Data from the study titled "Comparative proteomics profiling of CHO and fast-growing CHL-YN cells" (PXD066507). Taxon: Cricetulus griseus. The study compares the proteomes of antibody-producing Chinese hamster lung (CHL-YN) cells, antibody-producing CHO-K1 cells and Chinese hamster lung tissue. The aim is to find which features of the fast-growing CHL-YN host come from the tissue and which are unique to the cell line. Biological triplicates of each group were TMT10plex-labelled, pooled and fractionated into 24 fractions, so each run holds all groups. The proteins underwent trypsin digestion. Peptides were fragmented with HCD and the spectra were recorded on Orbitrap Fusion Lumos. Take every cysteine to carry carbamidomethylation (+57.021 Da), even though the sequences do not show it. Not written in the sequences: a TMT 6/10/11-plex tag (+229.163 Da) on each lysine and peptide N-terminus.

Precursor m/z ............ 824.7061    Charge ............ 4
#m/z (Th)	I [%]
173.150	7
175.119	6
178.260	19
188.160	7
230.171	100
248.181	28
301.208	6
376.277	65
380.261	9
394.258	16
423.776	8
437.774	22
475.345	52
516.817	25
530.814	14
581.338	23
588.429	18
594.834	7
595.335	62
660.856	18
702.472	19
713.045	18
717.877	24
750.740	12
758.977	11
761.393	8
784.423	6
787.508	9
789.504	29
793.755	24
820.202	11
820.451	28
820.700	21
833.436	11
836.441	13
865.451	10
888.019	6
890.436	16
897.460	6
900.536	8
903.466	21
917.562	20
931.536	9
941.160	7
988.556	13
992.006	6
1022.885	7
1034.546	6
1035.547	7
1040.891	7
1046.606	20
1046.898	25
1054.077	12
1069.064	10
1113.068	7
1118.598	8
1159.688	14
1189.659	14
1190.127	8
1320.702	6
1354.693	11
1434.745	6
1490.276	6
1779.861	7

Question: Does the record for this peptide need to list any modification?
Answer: Modifications to report: none.

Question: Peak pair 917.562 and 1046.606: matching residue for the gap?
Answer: The two peaks differ by 129.044; this matches glutamate (E), residue mass 129.043.

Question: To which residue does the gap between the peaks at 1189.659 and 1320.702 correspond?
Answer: That is a gap of 131.043, so it matches methionine (M) (residue mass 131.040).

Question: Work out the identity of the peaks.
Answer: 376.277 (y1), 475.345 (y2), 588.429 (y3), 702.472 (y4), 789.504 (y5), 917.562 (y6), 1046.606 (y7), 1159.688 (y8), 758.977 (y9(2+)), 888.019 (y11(2+)), 931.536 (y12(2+)), 988.556 (y13(2+)), 1054.077 (y14(2+)), 1118.598 (y15(2+)), 301.208 (b1), 787.508 (b3), 394.258 (b3(2+)), 437.774 (b4(2+)), 530.814 (b5(2+)), 1189.659 (b6), 595.335 (b6(2+)), 1320.702 (b7), 660.856 (b7(2+)), 1434.745 (b8), 717.877 (b8(2+)), 761.393 (b9(2+)), 1779.861 (b11), 890.436 (b11(2+)), 1069.064 (b12(2+)), 713.045 (b12(3+)), 750.740 (b13(3+)), 1190.127 (b14(2+)), 793.755 (b14(3+)), 836.441 (b15(3+)), 865.451 (b16(3+)), 1354.693 (b17(2+)), 903.466 (b17(3+)), 941.160 (b18(3+)), 900.536 (y6-NH3), 820.202 (p-H2O(4+)), 820.451 (p-NH3(4+)), 230.171 (tag ion), 820.700 (p-NH3(4+) iso1)

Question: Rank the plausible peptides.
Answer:
* AKESWEMNSEEKLEQSNIVK [very strong]